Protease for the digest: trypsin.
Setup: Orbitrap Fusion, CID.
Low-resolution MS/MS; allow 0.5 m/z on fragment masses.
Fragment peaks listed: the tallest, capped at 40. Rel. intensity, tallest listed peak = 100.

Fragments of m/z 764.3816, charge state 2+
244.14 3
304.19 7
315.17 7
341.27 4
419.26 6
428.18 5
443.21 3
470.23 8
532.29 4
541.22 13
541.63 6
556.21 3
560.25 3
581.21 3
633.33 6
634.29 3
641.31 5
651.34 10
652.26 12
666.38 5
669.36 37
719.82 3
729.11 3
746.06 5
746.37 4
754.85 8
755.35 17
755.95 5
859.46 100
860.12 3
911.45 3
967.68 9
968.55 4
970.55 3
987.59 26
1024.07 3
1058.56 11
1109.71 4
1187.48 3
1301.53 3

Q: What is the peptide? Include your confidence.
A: LINEAQPETIDER
Conf.: near certain

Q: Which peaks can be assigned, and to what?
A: 304.19 y2 +ER, 419.26 y3 +D, 532.29 y4 +I, 633.33 y5 +T, 859.46 y7 +PE, 987.59 y8 +Q, 1058.56 y9 +A, 1187.48 y10 +E, 1301.53 y11 +N, 341.27 b3 +LIN, 470.23 b4 +E, 541.22 b5 +A, 669.36 b6 +Q, 1109.71 b10, 970.55 y8-NH3, 652.26 b6-NH3, 641.31 a6, 651.34 b6-H2O or y11 2+, 755.35 parent-H2O 2+, 634.29 y5 isotope

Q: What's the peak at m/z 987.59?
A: m/z 987.59 represents y8, namely the last 8 residues (QPETIDER), charge 1+.

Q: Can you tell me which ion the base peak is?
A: mz=859.46; ion=y7; description=the last 7 residues (PETIDER), charge 1+

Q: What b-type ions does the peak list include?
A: b3, b4, b5, b6 and b10.